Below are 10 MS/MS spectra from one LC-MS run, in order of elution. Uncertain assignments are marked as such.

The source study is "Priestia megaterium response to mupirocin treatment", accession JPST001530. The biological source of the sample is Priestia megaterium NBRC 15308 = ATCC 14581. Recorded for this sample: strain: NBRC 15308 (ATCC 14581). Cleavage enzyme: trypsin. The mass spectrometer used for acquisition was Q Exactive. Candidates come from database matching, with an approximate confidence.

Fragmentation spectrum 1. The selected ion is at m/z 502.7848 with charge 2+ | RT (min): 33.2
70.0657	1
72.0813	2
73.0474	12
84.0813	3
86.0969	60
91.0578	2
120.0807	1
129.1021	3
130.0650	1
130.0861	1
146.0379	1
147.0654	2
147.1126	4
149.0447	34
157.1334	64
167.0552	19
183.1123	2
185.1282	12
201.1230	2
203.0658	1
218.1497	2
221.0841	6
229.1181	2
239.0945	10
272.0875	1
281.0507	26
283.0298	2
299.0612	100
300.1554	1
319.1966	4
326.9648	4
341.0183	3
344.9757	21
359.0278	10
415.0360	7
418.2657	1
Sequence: ALDSSLVTAK
Certainty: near certain, 99%
What each peak is:
Imm-V 72.0813
Imm-K-NH3 84.0813
Imm-L/I 86.0969
y1-H2O 129.1021
y1-NH3 130.0861
y1 147.1126
a2 157.1334
b2 185.1282
y2-NH3 201.1230
y2 218.1497
b3 300.1554
y3 319.1966
y4 418.2657

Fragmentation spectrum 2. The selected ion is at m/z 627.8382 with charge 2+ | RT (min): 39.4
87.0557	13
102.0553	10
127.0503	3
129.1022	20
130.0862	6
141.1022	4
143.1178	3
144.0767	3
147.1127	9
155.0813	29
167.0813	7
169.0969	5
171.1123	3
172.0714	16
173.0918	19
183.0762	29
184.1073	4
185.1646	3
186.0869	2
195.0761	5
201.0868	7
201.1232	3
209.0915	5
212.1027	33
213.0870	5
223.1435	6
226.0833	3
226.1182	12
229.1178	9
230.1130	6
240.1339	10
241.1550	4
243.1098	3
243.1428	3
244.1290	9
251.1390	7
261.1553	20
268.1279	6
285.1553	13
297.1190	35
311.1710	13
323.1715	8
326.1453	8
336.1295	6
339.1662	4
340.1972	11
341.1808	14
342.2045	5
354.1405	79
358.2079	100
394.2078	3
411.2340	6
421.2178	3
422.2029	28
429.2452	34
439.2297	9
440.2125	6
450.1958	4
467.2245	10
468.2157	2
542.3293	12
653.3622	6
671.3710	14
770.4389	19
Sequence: EANGLVEIAPNK
Certainty: near certain, 99%
What each peak is:
Imm-N 87.0557
a1 102.0553
y1-H2O 129.1022
y1-NH3 130.0862
int AP-CO 141.1022
int GL-CO 143.1178
int NG-CO 144.0767
y1 147.1127
int AP 169.0969
int GL 171.1123
int NG 172.0714
a2 173.0918
b2-H2O 183.0762
int PN-CO 184.1073
int AN 186.0869
b2 201.0868
int VE-CO 201.1232
int PN 212.1027
int VE 229.1178
int ANG 243.1098
y2-H2O 243.1428
y2-NH3 244.1290
y2 261.1553
int NGL 285.1553
b3-H2O 297.1190
y3-H2O 340.1972
y3-NH3 341.1808
int LVE 342.2045
b4-H2O 354.1405
y3 358.2079
y4-H2O 411.2340
y4 429.2452
b5-H2O 467.2245
y5 542.3293
y6-H2O 653.3622
y6 671.3710
y7 770.4389

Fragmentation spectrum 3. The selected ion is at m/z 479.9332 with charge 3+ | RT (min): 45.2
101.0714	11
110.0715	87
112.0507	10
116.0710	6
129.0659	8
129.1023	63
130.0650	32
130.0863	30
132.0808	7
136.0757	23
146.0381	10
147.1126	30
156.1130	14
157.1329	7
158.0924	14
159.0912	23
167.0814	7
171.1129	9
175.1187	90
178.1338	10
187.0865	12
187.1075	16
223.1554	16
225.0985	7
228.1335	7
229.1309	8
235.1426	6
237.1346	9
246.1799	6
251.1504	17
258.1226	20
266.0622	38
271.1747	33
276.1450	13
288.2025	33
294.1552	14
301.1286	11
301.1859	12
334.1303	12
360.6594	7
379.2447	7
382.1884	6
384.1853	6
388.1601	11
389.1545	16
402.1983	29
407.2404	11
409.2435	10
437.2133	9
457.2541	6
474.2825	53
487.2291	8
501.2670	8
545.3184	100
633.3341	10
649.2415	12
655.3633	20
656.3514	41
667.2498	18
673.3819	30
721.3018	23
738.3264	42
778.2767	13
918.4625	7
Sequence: LGVHIADVSHYVK
Certainty: near certain, 99%
What each peak is:
Imm-H 110.0715
y1-H2O 129.1023
y1-NH3 130.0863
Imm-Y 136.0757
y1 147.1126
b2 171.1129
y2 246.1799
a4 379.2447
b4 407.2404
y3 409.2435
y5 633.3341
y8 918.4625

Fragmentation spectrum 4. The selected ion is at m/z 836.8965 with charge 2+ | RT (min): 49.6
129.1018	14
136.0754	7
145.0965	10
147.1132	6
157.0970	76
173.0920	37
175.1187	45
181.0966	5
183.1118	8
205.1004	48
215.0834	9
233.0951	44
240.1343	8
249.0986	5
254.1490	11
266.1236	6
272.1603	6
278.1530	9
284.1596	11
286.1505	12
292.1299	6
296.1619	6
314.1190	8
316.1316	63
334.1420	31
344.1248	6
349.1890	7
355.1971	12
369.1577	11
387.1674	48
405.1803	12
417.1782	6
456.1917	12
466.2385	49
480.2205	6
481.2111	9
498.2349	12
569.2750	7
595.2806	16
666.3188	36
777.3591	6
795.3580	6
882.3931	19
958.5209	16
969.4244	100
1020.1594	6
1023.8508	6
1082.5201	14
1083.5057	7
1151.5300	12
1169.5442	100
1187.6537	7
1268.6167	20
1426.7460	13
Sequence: TMTAVSLSSEAEYQR
Certainty: near certain, 99%
What each peak is:
Imm-Y 136.0754
int TA-CO 145.0965
int TA 173.0920
y1 175.1187
a2 205.1004
b2-H2O 215.0834
b2 233.0951
int TAV-H2O 254.1490
int TAV 272.1603
y2-NH3 286.1505
int YQ 292.1299
b3-H2O 316.1316
b3 334.1420
b4-H2O 387.1674
b4 405.1803
y3 466.2385
y4 595.2806
y5 666.3188
y6-H2O 777.3591
y6 795.3580
y7 882.3931
y8 969.4244
y9 1082.5201
y10-H2O 1151.5300
y10 1169.5442
y11 1268.6167

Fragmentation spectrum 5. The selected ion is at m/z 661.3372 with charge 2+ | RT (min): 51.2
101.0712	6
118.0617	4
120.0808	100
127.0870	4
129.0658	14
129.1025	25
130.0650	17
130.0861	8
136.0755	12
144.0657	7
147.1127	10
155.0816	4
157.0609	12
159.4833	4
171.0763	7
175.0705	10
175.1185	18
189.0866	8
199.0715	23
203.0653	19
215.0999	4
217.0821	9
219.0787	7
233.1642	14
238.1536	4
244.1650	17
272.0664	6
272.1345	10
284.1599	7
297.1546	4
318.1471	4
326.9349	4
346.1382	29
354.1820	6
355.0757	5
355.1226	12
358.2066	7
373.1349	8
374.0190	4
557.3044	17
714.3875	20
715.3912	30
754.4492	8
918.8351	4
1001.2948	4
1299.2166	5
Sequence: SDSTILM[Oxidation]TVNPK
Certainty: very likely, 90%
What each peak is:
y1-H2O 129.1025
y1-NH3 130.0861
y1 147.1127
a2 175.0705
b2 203.0653
y2 244.1650
y3 358.2066
b4-H2O 373.1349
y7-CH4SO 754.4492

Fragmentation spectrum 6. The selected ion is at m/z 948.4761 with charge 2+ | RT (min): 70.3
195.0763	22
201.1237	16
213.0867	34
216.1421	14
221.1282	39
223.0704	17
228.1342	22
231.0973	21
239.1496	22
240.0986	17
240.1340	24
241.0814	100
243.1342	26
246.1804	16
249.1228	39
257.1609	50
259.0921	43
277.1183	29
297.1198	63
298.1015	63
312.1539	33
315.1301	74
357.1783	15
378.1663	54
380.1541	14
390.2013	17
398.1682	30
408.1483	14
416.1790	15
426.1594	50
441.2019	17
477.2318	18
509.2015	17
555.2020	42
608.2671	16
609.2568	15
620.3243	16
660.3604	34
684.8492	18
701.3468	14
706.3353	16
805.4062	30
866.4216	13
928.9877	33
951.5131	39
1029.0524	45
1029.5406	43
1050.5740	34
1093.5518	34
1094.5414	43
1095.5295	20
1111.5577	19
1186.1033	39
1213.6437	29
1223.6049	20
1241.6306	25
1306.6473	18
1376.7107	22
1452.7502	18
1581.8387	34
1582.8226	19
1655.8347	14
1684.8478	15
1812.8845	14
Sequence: GVEYAYYVYKGEDIVK
Certainty: very likely, 90%
What each peak is:
y2 246.1804
y6 660.3604
b15-H2O++ 866.4216
y8 951.5131
y9 1050.5740
y10 1213.6437
y11 1376.7107

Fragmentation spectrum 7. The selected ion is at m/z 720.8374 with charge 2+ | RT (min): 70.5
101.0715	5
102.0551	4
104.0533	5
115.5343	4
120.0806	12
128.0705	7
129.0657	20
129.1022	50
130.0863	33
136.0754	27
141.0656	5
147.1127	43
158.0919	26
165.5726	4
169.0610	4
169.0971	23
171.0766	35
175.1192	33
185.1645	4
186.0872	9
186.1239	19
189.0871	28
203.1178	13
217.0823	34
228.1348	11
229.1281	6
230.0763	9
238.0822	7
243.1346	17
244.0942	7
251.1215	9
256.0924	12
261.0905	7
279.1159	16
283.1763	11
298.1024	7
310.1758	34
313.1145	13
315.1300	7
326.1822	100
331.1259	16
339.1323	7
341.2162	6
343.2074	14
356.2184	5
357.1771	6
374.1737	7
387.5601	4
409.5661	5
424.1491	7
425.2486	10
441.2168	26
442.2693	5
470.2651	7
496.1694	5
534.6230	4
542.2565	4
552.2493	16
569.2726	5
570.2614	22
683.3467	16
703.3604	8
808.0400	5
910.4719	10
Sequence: TDNAENLIEMYK
Certainty: near certain, 99%
What each peak is:
Imm-E 102.0551
Imm-M 104.0533
y1-H2O 129.1022
y1-NH3 130.0863
Imm-Y 136.0754
y1 147.1127
a2 189.0871
b2 217.0823
y2 310.1758
b3-H2O 313.1145
int NAE 315.1300
b3 331.1259
int NLI 341.2162
int LIE 356.2184
int ENL 357.1771
int IEM 374.1737
y3 441.2168
int ENLI 470.2651
y4-H2O 552.2493
y4 570.2614
y5 683.3467
y7 910.4719

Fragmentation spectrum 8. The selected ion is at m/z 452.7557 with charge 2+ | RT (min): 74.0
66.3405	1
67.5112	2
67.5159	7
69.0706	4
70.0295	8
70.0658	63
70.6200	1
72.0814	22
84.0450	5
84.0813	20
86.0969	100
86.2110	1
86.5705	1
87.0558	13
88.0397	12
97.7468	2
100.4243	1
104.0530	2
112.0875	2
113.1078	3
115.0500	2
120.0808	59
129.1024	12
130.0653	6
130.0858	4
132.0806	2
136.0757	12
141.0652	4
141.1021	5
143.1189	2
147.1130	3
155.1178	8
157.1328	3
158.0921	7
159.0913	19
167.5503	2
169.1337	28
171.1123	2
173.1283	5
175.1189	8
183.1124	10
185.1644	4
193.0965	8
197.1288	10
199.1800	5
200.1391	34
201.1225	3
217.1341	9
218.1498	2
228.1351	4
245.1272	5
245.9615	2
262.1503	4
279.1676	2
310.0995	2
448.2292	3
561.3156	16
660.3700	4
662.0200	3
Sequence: FPVLWSR
Certainty: very likely, 95%
What each peak is:
Imm-P 70.0658
Imm-V 72.0814
Imm-L/I 86.0969
Imm-R-NH3 112.0875
Imm-F 120.0808
y1-NH3 158.0921
Imm-W 159.0913
int PV-CO 169.1337
y1 175.1189
int PV 197.1288
a2 217.1341
b2 245.1272
y2 262.1503
y3 448.2292
y4 561.3156

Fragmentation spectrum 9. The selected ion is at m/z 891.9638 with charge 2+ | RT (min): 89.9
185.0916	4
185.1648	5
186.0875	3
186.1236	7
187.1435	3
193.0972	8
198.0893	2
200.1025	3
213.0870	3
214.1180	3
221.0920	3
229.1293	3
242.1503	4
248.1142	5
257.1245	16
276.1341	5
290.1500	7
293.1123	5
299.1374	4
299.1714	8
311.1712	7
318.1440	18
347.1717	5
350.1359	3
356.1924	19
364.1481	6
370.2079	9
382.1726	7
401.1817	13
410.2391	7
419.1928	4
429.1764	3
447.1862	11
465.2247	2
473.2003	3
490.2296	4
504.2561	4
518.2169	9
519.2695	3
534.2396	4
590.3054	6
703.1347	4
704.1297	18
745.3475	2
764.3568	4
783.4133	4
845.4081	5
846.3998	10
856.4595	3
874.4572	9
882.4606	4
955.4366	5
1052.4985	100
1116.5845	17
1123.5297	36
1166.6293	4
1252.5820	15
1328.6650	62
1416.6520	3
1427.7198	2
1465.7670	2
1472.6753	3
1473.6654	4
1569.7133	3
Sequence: AANVVPDYAVAQFYVR
Certainty: very likely, 90%
What each peak is:
a3 229.1293
int AVA 242.1503
b3 257.1245
int VAQ 299.1714
int AQF 347.1717
int DYA 350.1359
b4 356.1924
int AVAQ 370.2079
int NVVP 410.2391
int PDYA 447.1862
y6 783.4133
y9 1116.5845
y11 1328.6650
y12 1427.7198

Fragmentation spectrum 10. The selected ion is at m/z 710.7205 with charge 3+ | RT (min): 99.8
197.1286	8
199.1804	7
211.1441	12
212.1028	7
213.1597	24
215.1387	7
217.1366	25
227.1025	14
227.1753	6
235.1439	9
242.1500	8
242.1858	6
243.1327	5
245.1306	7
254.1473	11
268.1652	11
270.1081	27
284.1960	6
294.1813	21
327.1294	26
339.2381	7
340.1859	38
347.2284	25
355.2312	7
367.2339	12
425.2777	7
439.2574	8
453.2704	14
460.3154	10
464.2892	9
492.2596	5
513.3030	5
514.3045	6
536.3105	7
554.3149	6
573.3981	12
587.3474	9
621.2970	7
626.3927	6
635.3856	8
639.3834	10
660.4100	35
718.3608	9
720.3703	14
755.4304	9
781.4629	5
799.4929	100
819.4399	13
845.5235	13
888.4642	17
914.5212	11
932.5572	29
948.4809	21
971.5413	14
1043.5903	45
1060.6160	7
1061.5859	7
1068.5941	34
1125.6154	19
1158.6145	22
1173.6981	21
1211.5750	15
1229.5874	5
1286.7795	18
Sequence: MIGTLYGLGVGPGDPELITVK
Certainty: likely, 75%
Not ruled out: MLGTLYGLGVGPGDPELITVK, long shot, 15%
Mass alone cannot separate the I and L versions.
What each peak is (top candidate):
int GPG 212.1028
a2 217.1366
b2 245.1306
int PGD 270.1081
int GPGD 327.1294
int PEL 340.1859
y3 347.2284
int PELI 453.2704
y4 460.3154
int PELIT 554.3149
y5 573.3981
b7-H2O 718.3608
y7 799.4929
b9-H2O 888.4642
y8 914.5212
y9 971.5413
y10 1068.5941
y11 1125.6154